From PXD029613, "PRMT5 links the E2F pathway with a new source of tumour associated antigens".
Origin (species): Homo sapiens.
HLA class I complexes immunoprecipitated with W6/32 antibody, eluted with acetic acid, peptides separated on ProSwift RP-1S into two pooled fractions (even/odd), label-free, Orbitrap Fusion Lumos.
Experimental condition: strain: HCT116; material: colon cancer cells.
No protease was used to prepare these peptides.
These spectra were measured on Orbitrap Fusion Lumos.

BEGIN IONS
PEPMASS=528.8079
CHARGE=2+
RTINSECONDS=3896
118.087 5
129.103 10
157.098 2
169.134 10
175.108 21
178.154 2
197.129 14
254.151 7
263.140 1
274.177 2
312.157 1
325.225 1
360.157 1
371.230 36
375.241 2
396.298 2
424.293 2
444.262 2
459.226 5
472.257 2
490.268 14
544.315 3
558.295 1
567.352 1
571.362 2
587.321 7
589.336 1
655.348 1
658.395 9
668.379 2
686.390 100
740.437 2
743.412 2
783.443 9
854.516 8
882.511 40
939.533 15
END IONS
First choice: KVFDPVPVGV [99%]
PTMs: none
Elemental formula: C51H81N11O13
Calculated monoisotopic mass: 1055.6015 Da
Cleavages seen: 7 of 9
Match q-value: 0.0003
Taxon: Homo sapiens
Order taken from the database: K1-F3
Fragment matches:
118.087 → y1+
175.108 → y2+
274.177 → y3+
371.230 → y4+
567.352 → y6+
375.241 → b3+
490.268 → b4+
587.321 → b5+
686.390 → b6+
783.443 → b7+
882.511 → b8+
939.533 → b9+
157.098 → y2-H2O+
472.257 → b4-H2O+
668.379 → b6-H2O+
658.395 → a6+
854.516 → a8+
169.134 → internal-PV-CO
197.129 → internal-PV
254.151 → internal-PVG
312.157 → internal-DPV
360.157 → internal-FDP
459.226 → internal-VFDP